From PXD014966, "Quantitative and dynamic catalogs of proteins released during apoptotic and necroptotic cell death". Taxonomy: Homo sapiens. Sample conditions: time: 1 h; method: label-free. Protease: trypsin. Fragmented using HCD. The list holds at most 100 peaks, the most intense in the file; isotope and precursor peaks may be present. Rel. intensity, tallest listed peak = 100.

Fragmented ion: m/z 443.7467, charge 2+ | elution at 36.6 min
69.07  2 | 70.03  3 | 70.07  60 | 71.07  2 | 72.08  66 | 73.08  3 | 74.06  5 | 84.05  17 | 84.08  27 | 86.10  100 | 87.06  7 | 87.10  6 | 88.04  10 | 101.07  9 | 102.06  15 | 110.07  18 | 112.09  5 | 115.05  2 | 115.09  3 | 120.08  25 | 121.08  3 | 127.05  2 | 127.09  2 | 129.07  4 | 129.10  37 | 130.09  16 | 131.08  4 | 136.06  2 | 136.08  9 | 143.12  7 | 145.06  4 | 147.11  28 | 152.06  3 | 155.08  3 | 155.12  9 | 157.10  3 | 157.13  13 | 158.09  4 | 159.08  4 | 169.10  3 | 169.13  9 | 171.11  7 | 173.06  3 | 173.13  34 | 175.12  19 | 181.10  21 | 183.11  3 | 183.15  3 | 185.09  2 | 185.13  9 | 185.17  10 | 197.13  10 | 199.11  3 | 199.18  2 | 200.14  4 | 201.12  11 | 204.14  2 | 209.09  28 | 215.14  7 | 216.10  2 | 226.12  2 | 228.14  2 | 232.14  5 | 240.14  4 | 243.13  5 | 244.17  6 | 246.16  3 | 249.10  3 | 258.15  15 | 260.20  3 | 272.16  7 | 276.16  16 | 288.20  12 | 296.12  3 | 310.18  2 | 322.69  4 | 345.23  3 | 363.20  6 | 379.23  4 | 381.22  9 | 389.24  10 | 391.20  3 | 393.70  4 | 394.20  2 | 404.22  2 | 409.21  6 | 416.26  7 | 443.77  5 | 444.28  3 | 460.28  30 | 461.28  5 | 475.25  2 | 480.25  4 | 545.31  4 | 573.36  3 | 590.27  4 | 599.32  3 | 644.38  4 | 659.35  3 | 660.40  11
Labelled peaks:
86.10	L/I immonium
70.07	P immonium
129.10	y1-H2O
460.28	y4
147.11	y1
209.09	b2-H2O
84.08	K-NH3 immonium
84.05	E-H2O immonium
276.16	y2
130.09	y1-NH3
258.15	y2-H2O
102.06	a1
660.40	y6
389.24	y3
272.16	int SIA
87.10	L/I immonium isotope
409.21	b4-H2O
461.28	y4 isotope
379.23	y7++
480.25	b5-H2O
199.11	a2
296.12	b3-H2O
573.36	y5
71.07	P immonium isotope
Call: EPSIALEK, 99%
Mods: none; Precursor mass error: -2.1 ppm; Explained intensity: 47%; Backbone bonds with an ion: 7 of 7; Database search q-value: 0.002; Protein: TBC1 domain family member 13 (TBC1D13, Q9NVG8); Location: 18-25; Organism: Homo sapiens
Apparently also in the isolation window: VKVDEVGGEALGR, charge 3, m/z 443.58; its peaks: y1 175.12, y2 232.14, y3 345.23, y4 416.26, y5 545.31, y7 659.35